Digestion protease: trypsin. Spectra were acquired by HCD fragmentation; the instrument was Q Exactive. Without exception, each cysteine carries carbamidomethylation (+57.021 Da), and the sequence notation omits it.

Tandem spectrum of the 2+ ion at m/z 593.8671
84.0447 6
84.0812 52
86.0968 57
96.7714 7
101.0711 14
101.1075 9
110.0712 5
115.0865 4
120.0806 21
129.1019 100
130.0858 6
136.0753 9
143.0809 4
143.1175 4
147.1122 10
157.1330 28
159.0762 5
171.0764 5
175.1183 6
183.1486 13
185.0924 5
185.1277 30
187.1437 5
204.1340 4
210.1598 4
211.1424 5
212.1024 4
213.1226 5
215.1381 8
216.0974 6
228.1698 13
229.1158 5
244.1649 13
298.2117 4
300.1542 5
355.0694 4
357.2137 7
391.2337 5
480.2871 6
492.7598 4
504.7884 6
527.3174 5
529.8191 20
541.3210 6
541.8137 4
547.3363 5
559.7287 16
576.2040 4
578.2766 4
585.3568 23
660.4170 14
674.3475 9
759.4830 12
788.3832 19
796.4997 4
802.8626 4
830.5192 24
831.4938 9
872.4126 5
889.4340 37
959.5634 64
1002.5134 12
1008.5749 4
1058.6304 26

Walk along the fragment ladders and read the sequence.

The precursor is at m/z 593.8671, its charge is 2+, and its neutral mass is 1185.720 Da.

y series, C-terminal residue first, counted from water plus a proton (19.018):
y1 147.1122: +128.0944 = K
y3 391.2337: +244.1215 = a gap that fits F + P, or L/I + M (order open)
y4 547.3363: +156.1026 = R
y6 759.4830: +212.1467 = a gap that fits L/I + V (order open)
y7 830.5192: +71.0362 = A
y8 959.5634: +129.0442 = E
y9 1058.6304: +99.0670 = V
The gap from the last y ion to the whole peptide (MH+) is 128.10, which corresponds to K

The b series is read from the N-terminus and starts from a proton (1.007):
b2 228.1698: +227.1625 = a gap that fits K + V (order open)
b3 357.2137: +129.0439 = E
b? 796.4997: +439.2860 = an open gap
The whole peptide (MH+ - H2O) lies 372.22 above the last b ion, matching an open gap

Together the steps give KVEA(212.1467 Da)R(244.1215 Da)K, with each open stretch written as its mass.

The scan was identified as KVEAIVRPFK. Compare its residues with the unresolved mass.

212.1467 = IV (calculated 212.152)
244.1215 = PF (calculated 244.121)
Calculated mass 1185.723 Da; observed 1185.720 Da.

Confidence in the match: good, 90%
Other contenders: KVEAVIRPFK [speculative, 10%]
Identified fragments, taking the likeliest candidate:
imm E-18 84.0447
imm K-17 84.0812
imm L/I 86.0968
a1 101.1075
imm F 120.0806
y1-18 129.1019
y1-17 130.0858
y1 147.1122
b2-18 210.1598
b2-17 211.1424
b2 228.1698
internal-VEA 300.1542
b3 357.2137
y3 391.2337
y8^2+ 480.2871
y9^2+ 529.8191
y4 547.3363
prec-17^2+ 585.3568
y6 759.4830
b7 796.4997
y7 830.5192
y8 959.5634
y9 1058.6304